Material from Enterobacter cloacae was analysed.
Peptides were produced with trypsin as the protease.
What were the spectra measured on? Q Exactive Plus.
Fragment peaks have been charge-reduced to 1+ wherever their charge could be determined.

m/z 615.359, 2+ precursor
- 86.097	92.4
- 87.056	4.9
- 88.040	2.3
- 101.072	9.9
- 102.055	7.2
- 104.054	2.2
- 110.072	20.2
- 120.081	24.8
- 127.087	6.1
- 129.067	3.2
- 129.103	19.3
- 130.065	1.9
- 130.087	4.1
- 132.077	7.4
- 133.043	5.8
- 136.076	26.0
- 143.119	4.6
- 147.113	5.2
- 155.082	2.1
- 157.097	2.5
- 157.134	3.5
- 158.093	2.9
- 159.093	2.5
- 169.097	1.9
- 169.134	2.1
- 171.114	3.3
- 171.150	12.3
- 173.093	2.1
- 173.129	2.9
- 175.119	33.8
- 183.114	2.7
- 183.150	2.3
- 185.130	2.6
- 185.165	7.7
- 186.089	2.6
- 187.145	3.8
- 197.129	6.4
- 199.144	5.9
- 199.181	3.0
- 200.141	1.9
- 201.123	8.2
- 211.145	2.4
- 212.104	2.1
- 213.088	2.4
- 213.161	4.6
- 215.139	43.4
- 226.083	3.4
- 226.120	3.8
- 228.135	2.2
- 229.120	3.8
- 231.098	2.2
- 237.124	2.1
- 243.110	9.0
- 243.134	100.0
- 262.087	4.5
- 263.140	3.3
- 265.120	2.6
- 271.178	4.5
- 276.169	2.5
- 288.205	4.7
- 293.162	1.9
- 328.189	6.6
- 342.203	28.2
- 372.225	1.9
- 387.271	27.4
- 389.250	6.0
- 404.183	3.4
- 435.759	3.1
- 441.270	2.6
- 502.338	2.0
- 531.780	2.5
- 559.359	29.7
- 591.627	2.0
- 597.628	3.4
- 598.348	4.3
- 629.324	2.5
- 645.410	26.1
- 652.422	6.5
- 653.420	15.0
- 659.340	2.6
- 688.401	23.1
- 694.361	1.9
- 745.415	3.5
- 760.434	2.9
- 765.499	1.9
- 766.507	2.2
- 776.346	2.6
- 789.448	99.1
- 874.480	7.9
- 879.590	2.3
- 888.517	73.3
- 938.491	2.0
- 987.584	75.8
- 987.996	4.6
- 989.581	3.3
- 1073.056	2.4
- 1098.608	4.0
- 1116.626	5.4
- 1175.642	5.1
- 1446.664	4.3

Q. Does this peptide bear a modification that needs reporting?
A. Modifications to report: none.

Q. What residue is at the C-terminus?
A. Arginine, written R.

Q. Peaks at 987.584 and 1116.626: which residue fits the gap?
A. Peak-to-peak difference 129.042; matches glutamate (E), residue mass 129.043.

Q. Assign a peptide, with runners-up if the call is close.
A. LEVVTEGILTR, 99%

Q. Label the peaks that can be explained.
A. 175.119 -> y1 | 276.169 -> y2 | 389.250 -> y3 | 502.338 -> y4 | 559.359 -> y5 | 688.401 -> y6 | 789.448 -> y7 | 888.517 -> y8 | 987.584 -> y9 | 1116.626 -> y10 | 243.134 -> b2 | 342.203 -> b3 | 441.270 -> b4 | 158.093 -> y1-NH3 | 372.225 -> y3-NH3 | 271.178 -> y5-H2O^2 | 435.759 -> y8-H2O^2 | 1098.608 -> y10-H2O | 215.139 -> a2 | 143.119 -> internal GI-CO | 171.114 -> internal GI | 171.150 -> internal VV-CO | 173.129 -> internal VT-CO | 183.114 -> internal VT-H2O | 199.144 -> internal VV | 201.123 -> internal VT | 213.088 -> internal TE-H2O | 229.120 -> internal EV | 231.098 -> internal TE | 328.189 -> internal EVV | 86.097 -> imm(L/I) | 102.055 -> imm(E)

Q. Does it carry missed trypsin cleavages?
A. It has none.

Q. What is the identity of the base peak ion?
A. m/z 243.134 = b2; the first 2 residues (LE), charge 1+.

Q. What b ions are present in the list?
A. b2, b3 and b4.